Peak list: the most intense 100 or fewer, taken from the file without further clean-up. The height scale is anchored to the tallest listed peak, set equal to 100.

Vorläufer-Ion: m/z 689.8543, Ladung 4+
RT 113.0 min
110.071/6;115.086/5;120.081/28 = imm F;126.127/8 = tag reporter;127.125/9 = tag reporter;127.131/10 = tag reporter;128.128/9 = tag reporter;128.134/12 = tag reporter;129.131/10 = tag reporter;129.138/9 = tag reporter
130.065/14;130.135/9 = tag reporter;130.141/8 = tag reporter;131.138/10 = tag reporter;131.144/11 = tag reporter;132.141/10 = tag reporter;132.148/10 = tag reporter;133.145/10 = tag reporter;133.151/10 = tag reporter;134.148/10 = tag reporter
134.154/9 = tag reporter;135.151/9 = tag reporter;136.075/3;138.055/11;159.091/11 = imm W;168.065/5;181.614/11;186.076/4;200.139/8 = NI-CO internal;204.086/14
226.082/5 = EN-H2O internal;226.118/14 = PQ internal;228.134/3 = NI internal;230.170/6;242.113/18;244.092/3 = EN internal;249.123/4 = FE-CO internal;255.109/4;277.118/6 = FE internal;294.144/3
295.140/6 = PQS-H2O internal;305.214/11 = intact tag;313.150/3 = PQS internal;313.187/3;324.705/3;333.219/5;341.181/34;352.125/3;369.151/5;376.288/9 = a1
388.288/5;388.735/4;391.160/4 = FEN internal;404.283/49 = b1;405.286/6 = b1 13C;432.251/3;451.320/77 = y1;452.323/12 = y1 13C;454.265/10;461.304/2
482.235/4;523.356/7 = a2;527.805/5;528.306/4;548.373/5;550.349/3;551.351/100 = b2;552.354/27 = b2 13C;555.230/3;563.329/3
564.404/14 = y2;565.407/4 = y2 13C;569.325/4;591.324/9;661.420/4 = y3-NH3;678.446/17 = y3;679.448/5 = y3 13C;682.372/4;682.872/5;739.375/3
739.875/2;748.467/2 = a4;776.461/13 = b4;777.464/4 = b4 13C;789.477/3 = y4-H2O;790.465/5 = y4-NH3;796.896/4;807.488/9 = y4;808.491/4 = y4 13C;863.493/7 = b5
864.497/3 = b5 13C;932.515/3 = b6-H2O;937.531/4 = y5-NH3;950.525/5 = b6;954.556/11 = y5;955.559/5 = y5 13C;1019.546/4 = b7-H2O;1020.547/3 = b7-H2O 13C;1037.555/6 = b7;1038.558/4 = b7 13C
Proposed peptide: [TMTpro]-VFPQSSSWS[Phospho]GQNIFENIK[TMTpro] - 90%; alternatively [TMTpro]-VFPQSSS[Phospho]WSGQNIFENIK[TMTpro] - 5%
Too few site-determining ions to place the modification firmly.
Elemental formula: C110[13C]14H189N26[15N]4O38P | Explained intensity: 74% | Protein match: Disks large homolog 5 (DLG5, Q8TDM6)

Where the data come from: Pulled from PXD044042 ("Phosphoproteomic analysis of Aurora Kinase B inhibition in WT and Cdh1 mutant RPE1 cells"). Species of origin: Homo sapiens. Recorded for this sample: strain: RPE1; material: cells; tmt mix: wild type and Cdh1 mutant, barasertib and untreated. For digestion, trypsin was used. Instrument: Orbitrap Eclipse; fragmentation: HCD.